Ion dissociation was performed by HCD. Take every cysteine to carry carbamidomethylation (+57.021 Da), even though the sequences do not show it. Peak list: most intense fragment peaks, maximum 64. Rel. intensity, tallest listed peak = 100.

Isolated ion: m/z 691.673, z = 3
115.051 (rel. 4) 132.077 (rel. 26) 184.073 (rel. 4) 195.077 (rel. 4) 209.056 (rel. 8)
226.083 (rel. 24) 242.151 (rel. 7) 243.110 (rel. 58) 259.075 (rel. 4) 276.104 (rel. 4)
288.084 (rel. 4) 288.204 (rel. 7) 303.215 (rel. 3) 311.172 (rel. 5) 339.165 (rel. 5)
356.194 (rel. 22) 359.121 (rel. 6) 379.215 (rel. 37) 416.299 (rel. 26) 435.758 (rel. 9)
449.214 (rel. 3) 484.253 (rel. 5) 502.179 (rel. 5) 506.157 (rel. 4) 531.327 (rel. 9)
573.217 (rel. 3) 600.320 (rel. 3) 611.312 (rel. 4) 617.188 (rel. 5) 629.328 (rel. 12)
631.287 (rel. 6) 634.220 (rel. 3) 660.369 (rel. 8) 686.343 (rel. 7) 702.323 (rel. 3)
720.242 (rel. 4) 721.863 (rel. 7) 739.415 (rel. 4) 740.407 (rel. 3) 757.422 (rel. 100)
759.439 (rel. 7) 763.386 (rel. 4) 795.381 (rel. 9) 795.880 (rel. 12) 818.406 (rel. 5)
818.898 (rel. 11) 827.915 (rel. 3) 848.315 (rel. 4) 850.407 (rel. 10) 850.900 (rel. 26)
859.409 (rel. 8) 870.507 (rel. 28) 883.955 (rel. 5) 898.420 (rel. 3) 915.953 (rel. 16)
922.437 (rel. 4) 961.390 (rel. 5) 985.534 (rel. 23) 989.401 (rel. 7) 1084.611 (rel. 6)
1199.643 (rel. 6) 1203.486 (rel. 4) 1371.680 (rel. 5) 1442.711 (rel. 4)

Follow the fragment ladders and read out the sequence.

Neutral mass 2071.997 Da (precursor m/z 691.673, 3+).

y ladder as read from the C-terminus, with water plus a proton (19.018) as the base:
y2 303.215: +284.197 = maybe K + R; order not shown
y3 416.299: +113.084 = L/I
y4 531.327: +115.028 = D
y5 660.369: +129.042 = E
y6 757.422: +97.053 = P
y7 870.507: +113.085 = L/I
y8 985.534: +115.027 = D
y9 1084.611: +99.077 = V
y ion 1371.680: +287.069 = residues not identified by this step
y ion 1442.711: +71.031 = A
Step from the last y ion to MH+: 630.29 = residues not identified by this step

Stepping through the b ions from the N-terminus, beginning from a proton (1.007):
b2 243.110: +242.103 = maybe N + Q; order not shown
b3 356.194: +113.084 = L/I
b4 484.253: +128.059 = Q
b5 631.287: +147.034 = M(+15.99)
b6 702.323: +71.036 = A
b ion 989.401: +287.078 = residues not identified by this step

Combined: [gap 242.103]LQM(ox)A[gap 287.078]VDLPEDL[gap 284.197]. These steps give only the mass of each gap. L = Leu or Ile.

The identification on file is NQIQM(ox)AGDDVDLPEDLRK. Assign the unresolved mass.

NQ weighs 242.102, for the gap of 242.103.
GDD weighs 287.075, for the gap of 287.078.
RK weighs 284.196, for the gap of 284.197.
The whole peptide comes to 2071.984 Da, against 2071.997 measured.

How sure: very strong
Identified fragments:
| m/z | ion |
|---|---|
| 303.215 | y2+ |
| 416.299 | y3+ |
| 531.327 | y4+ |
| 660.369 | y5+ |
| 757.422 | y6+ |
| 379.215 | y6++ |
| 870.507 | y7+ |
| 435.758 | y7++ |
| 985.534 | y8+ |
| 1084.611 | y9+ |
| 600.320 | y10++ |
| 1371.680 | y12+ |
| 686.343 | y12++ |
| 1442.711 | y13+ |
| 721.863 | y13++ |
| 795.381 | y14++ |
| 859.409 | y15++ |
| 915.953 | y16++ |
| 243.110 | b2+ |
| 356.194 | b3+ |
| 484.253 | b4+ |
| 631.287 | b5+ |
| 702.323 | b6+ |
| 989.401 | b9+ |
| 739.415 | y6-H2O+ |
| 763.386 | y14-CH4SO++ |
| 850.407 | y15-H2O++ |
| 850.900 | y15-NH3++ |
| 883.955 | y16-CH4SO++ |
| 226.083 | b2-NH3+ |
| 339.165 | b3-NH3+ |
| 242.151 | internal-QI |
| 276.104 | internal-QM(ox) |
| 288.084 | internal-GDD |
| 359.121 | internal-AGDD |
| 611.312 | internal-PEDLR |
| 795.880 | y14++ M+1 |